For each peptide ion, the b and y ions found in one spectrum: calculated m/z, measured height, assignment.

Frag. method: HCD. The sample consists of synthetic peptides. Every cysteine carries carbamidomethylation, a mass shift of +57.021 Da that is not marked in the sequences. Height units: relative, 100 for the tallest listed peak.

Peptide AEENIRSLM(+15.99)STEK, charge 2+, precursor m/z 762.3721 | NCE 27
147.11: 51 <y1>
276.16: 48 <y2>
330.13: 10 <b3>
464.24: 17 <y4>
557.26: 9 <b5>
597.81: 34 <y10++>
662.33: 100 <y11++>
713.36: 15 <b6>
811.39: 14 <y7>
913.47: 15 <b8>
967.49: 10 <y8>
1060.51: 44 <b9>
1248.59: 37 <b11>
1377.63: 38 <b12>

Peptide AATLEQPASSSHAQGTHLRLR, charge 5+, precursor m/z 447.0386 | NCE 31
143.08: 8 <b2>
175.12: 21 <y1>
244.13: 10 <b3>
288.20: 4 <y2>
347.73: 5 <y5++>
396.90: 16 <y10+++>
425.91: 16 <y11+++>
426.76: 15 <y7++>
454.92: 22 <y12+++>
483.93: 78 <y13+++>
490.79: 24 <y8++>
507.61: 62 <y14+++>
526.31: 45 <y9++>
539.96: 100 <y15+++>
594.84: 33 <y10++>
638.36: 27 <y11++>
681.87: 29 <y12++>
725.39: 86 <y13++>
760.91: 59 <y14++>
809.43: 14 <y15++>

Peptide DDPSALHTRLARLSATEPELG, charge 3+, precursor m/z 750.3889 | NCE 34
189.12: 66 <y2>
231.06: 17 <b2>
415.22: 24 <y4>
599.27: 4 <b6>
667.35: 6 <b12++>
825.95: 3 <y15++>
853.45: 13 <b16++>
882.49: 7 <y16++>
917.97: 100 <b17++>
961.53: 13 <y18++>
966.50: 6 <b18++>
1010.05: 33 <y19++>
1031.02: 79 <b19++>

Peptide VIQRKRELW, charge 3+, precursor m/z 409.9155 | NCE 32
205.10: 5 <y1>
213.16: 1 <b2>
318.18: 1 <y2>
391.26: 2 <b6++>
444.26: 2 <y6++>
455.78: 7 <b7++>
508.29: 43 <y7++>
512.32: 3 <b8++>
564.84: 100 <y8++>
603.32: 1 <y4>
731.42: 4 <y5>

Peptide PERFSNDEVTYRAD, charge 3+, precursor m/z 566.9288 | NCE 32
134.04: 2 <y1>
192.11: 1 <b3++>
205.08: 1 <y2>
227.10: 2 <b2>
262.63: 1 <y4++>
265.64: 1 <b4++>
309.16: 3 <b5++>
313.15: 5 <y5++>
361.18: 7 <y3>
362.68: 1 <y6++>
366.18: 6 <b6++>
383.20: 4 <b3>
423.69: 54 <b7++>
488.21: 29 <b8++>
524.25: 29 <y4>
530.27: 1 <b4>
537.75: 3 <b9++>
588.27: 1 <b10++>
617.30: 5 <b5>
625.29: 100 <y5>
724.36: 37 <y6>
731.35: 8 <b6>
736.84: 3 <y12++>
747.85: 1 <b12++>
801.36: 7 <y13++>
846.37: 22 <b7>
853.41: 8 <y7>
968.43: 2 <y8>
975.42: 28 <b8>
1074.49: 2 <b9>
1082.47: 1 <y9>
1169.51: 1 <y10>

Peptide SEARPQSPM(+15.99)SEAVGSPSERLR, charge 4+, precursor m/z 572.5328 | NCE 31
175.12: 5 <y1>
217.08: 27 <b2>
222.61: 1 <b4++>
222.66: 2 <y3++>
287.18: 1 <y4++>
288.12: 5 <b3>
288.20: 1 <y2>
335.17: 5 <b6++>
378.69: 10 <b7++>
422.74: 3 <y7++>
427.21: 15 <b8++>
444.22: 14 <b4>
444.30: 1 <y3>
451.25: 36 <y8++>
511.26: 82 <y14+++>
536.30: 77 <y10++>
544.25: 5 <b10++>
600.82: 26 <y11++>
608.77: 3 <b11++>
615.30: 5 <y17+++>
644.34: 100 <y12++>
667.34: 7 <y18+++>
669.33: 15 <b6>
691.02: 57 <y19+++>
693.82: 1 <b13++>
717.85: 15 <y13++>
734.03: 6 <y20+++>
756.36: 44 <b7>
765.85: 1 <b15++>
766.38: 15 <y14++>
809.90: 4 <y15++>
853.42: 1 <b8>
901.48: 2 <y8>
922.45: 2 <y17++>
1000.45: 3 <b9>
1000.46: 3 <b19++>
1087.48: 1 <b10>

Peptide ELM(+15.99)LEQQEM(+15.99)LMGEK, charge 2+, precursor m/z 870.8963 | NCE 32
147.11: 29 <y1>
243.13: 29 <b2>
276.16: 10 <y2>
333.18: 87 <y3>
390.17: 100 <b3>
464.22: 55 <y4>
503.25: 10 <b4>
577.30: 31 <y5>
632.30: 7 <b5>
676.32: 3 <y11++>
724.34: 25 <y6>
749.83: 4 <y12++>
760.35: 3 <b6>
853.38: 36 <y7>
888.41: 4 <b7>
981.44: 34 <y8>
1109.50: 44 <y9>
1238.54: 48 <y10>
1351.62: 37 <y11>
1498.66: 3 <y12>